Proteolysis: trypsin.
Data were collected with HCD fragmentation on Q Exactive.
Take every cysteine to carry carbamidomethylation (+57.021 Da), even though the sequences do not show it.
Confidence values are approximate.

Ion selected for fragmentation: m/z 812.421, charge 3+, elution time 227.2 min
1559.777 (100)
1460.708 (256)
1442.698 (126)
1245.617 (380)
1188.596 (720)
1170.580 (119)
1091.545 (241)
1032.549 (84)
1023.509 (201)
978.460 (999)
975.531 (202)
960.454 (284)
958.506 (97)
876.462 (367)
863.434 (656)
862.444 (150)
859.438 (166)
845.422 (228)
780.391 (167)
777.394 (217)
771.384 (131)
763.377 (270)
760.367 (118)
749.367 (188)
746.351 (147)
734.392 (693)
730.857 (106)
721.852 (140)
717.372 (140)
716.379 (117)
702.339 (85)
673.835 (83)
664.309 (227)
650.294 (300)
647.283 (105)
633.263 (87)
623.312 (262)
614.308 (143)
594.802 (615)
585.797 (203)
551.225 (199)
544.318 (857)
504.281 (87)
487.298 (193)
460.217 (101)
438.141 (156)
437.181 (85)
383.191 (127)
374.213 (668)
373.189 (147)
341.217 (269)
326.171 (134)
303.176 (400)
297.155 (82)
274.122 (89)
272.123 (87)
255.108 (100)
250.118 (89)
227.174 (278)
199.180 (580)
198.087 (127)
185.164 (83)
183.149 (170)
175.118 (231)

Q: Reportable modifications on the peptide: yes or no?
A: Yes, this peptide carries oxidation to kynurenine on W17.

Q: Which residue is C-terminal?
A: That is arginine (R).

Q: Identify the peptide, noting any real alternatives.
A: LINYCLVVGGTGPLDEW(kyn)GIAGAR (fairly high, 90%)

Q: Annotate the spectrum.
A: 978.460 y9; 544.318 y6; 1188.596 y11; 734.392 y7; 374.213 y4; 863.434 y8; 594.802 y11^2+; 199.180 a2; 303.176 y3; 1245.617 y12; 876.462 b7; 960.454 y9-18; 227.174 b2; 341.217 b3; 623.312 y12^2+; 1460.708 y15; 1091.545 y10; 175.118 y1; 845.422 y8-18; 664.309 b5; 777.394 b6; 585.797 y11-18^2+; 975.531 b8; 551.225 int(INYC); 487.298 y5; 780.391 y16^2+; 859.438 b7-17; 438.141 int(NYC); 373.189 int(CLV); 614.308 y12-18^2+; 717.372 y7-17; 721.852 y15-18^2+; 326.171 int(PLD); 771.384 y16-18^2+; 383.191 int(GPLD); 1442.698 y15-18; 1170.580 y11-18; 760.367 b6-17; 730.857 y15^2+; 647.283 b5-17; 1559.777 y16; 958.506 b8-17; 274.122 int(CL); 504.281 b4; 437.181 int(YCL); 1032.549 b9; 673.835 y13^2+